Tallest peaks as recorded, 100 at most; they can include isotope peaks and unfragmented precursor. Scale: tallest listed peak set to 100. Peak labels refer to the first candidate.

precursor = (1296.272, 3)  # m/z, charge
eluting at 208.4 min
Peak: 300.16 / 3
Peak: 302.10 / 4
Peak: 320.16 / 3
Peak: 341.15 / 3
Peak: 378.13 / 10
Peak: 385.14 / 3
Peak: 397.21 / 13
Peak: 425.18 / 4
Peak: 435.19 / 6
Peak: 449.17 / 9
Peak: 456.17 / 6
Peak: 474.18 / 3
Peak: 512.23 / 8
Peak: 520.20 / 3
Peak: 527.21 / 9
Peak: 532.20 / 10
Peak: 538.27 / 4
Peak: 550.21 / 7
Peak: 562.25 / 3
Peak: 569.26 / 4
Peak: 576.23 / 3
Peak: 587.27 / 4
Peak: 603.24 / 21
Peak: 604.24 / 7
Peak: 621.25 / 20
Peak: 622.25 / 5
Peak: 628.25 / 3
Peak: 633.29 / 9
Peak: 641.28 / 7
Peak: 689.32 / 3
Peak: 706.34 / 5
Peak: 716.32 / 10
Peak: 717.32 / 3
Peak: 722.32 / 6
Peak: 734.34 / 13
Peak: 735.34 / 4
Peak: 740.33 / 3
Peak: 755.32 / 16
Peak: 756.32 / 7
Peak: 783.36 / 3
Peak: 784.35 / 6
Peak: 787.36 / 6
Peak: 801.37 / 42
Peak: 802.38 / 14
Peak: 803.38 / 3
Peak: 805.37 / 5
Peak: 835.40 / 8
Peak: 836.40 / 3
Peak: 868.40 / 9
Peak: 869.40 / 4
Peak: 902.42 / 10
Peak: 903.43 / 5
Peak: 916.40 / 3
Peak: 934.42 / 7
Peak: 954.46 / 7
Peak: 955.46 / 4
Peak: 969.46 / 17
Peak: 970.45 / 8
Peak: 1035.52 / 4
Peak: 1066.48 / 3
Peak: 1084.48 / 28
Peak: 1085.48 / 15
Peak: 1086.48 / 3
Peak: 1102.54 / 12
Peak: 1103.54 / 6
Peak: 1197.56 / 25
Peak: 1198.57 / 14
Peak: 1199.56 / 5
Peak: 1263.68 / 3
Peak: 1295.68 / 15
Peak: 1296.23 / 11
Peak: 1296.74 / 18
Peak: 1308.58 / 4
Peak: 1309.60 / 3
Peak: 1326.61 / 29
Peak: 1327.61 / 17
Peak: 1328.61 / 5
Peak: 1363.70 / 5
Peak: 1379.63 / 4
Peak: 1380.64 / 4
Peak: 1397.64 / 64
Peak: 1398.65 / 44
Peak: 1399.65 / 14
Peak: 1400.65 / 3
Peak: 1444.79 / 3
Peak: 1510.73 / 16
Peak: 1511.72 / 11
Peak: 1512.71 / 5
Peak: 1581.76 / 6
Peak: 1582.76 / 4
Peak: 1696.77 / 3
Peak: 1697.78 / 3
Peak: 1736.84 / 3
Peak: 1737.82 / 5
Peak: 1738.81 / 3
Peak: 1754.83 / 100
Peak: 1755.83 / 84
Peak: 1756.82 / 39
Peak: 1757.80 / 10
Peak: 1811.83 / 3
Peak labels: 1397.64 -> y12; 1398.65 -> y12+i; 1326.61 -> y11; 1084.48 -> y9; 1197.56 -> y10; 1327.61 -> y11+i; 969.46 -> y8; 755.32 -> y6; 1510.73 -> y13; 1085.48 -> y9+i; 1198.57 -> y10+i; 1399.65 -> y12+2i; 397.21 -> y3; 1511.72 -> y13+i; 378.13 -> internal FDD; 449.17 -> internal AFDD; 868.40 -> y7; 512.23 -> y4; 970.45 -> y8+i; 756.32 -> y6+i; 641.28 -> y5; 1581.76 -> y14; 1328.61 -> y11+2i; 1512.71 -> b13-H2O; 1199.56 -> y10+2i; 1379.63 -> y12-H2O; 1380.64 -> y12-H2O+i; 1582.76 -> y14+i; 302.10 -> internal DDA; 1308.58 -> y11-H2O; 869.40 -> y7+i; 1400.65 -> y12+3i; 1811.83 -> y16; 300.16 -> internal DAI; 1309.60 -> y11-H2O+i; 1086.48 -> y9+2i
Peptide call: YEIQNAPEQAC[+57.0215]LLAKQAFDDAIAELDTLNEDSYK
Match confidence: 0.90
Alternative assignments: none in contention
Modified residues: carbamidomethylation on C11 | Explained intensity: 41% | Protein match: 14-3-3 protein eta (YWHAH, Q04917) | Position in protein: 184-217 | Order not fixed by the main ion series: Y1-F18, S32-K34

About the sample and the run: Biological source: Homo sapiens. Sample conditions: material: cell line; strain: OVCAR5. Method used for fragmentation: HCD.